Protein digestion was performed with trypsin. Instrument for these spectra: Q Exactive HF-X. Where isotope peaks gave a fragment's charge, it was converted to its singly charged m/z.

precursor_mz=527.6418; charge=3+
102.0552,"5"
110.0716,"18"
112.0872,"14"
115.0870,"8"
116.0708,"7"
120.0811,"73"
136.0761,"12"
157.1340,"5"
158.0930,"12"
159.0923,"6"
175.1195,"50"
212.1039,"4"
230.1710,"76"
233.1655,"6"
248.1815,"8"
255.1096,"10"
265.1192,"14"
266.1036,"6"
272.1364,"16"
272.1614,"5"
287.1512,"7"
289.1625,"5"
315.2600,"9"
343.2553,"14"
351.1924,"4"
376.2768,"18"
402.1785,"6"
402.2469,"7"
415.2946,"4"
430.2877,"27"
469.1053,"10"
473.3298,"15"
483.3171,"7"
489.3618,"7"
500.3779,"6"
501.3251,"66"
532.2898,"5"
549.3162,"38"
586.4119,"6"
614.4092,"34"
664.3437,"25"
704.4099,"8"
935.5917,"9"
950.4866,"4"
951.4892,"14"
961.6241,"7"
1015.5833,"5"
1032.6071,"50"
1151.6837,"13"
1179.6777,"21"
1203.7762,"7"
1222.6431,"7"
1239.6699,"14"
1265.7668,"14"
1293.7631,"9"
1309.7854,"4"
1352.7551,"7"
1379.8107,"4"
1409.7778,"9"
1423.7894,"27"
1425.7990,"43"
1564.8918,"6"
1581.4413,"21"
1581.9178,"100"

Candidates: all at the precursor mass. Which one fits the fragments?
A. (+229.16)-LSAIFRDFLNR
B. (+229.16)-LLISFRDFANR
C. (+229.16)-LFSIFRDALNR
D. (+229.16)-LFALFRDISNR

Candidate A. In terms of matched b and y ions, the counts are 11 for A, 3 for B, 5 for C and 3 for D.

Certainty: confident
Fragment annotation:
y1 175.1195
y2 289.1625
y3 402.2469
y4 549.3162
y5 664.3437
b1 343.2553
b2 430.2877
b3 501.3251
b4 614.4092
b7 1032.6071
b8 1179.6777
y1-NH3 158.0930
y2-NH3 272.1364
y4-NH3 532.2898
y7-NH3 950.4866
b3-H2O 483.3171
b7-NH3 1015.5833
a1 315.2600
a3 473.3298
a4 586.4119
a8 1151.6837
int SAI 272.1614
immonium R-NH3 112.0872
immonium F 120.0811
intact tag 230.1710